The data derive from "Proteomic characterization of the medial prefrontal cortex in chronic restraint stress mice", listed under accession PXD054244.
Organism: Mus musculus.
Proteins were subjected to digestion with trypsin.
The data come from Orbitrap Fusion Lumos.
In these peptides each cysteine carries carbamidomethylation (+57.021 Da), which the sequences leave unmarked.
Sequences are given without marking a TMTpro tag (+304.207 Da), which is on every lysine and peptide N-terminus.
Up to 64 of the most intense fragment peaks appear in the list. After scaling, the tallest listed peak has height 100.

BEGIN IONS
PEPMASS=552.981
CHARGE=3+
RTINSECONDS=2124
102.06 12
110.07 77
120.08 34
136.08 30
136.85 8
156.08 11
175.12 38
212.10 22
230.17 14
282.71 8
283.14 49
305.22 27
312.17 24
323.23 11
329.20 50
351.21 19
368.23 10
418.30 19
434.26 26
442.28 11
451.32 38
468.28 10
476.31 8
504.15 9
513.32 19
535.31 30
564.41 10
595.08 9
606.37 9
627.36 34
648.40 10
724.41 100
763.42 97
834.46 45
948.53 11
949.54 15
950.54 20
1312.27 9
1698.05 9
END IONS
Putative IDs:
#1 ETIDAVPNAIPGR	near certain
PTMs: only the fixed ones | Monoisotopic mass: 1655.9167 Da | Explained intensity: 60% | Backbone bonds with an ion: 11 of 12 | Stretches of unproven order: P11-G12
Assigned peaks: imm E (102.06) | y1 (175.12) | int. PN (212.10) | int. PNA (283.14) | whole tag (305.22) | y3-17 (312.17) | y3 (329.20) | b1 (434.26) | y4 (442.28) | y5 (513.32) | b2 (535.31) | y6 (627.36) | b3 (648.40) | y7 (724.41) | b4 (763.42) | b5 (834.46)